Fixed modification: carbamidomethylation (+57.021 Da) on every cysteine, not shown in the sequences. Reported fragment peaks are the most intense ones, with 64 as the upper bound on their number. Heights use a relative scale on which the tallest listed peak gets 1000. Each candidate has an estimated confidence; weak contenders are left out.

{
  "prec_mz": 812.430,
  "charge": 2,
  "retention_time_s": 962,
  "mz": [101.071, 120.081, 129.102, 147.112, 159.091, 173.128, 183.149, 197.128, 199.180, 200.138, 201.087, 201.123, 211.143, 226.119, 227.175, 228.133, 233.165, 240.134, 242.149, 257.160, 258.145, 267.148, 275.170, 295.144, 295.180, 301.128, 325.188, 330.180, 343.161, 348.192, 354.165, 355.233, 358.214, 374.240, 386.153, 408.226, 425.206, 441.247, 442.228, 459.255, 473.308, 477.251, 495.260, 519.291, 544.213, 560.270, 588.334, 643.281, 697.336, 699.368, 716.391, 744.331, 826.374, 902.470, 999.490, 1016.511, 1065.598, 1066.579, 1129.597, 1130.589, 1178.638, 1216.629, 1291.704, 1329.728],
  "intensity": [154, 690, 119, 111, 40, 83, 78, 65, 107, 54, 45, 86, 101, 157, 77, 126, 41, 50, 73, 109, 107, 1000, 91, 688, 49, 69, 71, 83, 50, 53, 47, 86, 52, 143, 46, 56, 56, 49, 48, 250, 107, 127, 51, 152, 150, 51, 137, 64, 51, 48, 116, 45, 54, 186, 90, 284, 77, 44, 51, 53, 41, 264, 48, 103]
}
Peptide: FFLSINWQDVVQK [firm, 99%]
Elemental formula: C78H114N18O20
Theoretical neutral mass: 1622.8457 Da
Share of listed intensity explained: 71%
Neutral mass: 1622.845 Da
Order taken from the database: none
Peak annotations: 267.148: a2, 120.081: imm. F, 295.144: b2, 1016.511: y8, 1216.629: y10, 902.470: y7, 101.071: imm. Q, 544.213: internal NWQD, 374.240: y3, 588.334: y5, 477.251: b4-H2O, 228.133: internal IN, 129.102: y1-H2O, 716.391: y6, 147.112: y1, 257.160: y2-H2O, 473.308: y4, 258.145: y2-NH3, 275.170: y2, 999.490: y8-NH3, 201.123: internal LS, 330.180: internal FLS-H2O, 173.128: internal LS-CO, 301.128: internal NW, 408.226: b3, 200.138: internal IN-CO, 348.192: internal FLS, 1129.597: y9, 495.260: b4, 343.161: internal QDV, 442.228: internal QDVV, 699.368: y6-NH3, 159.091: imm. W

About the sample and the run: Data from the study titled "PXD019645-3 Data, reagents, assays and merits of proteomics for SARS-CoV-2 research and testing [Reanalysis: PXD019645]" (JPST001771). Sample conditions: material: cells. Digestion protease: trypsin. Recorded on Orbitrap Fusion Lumos.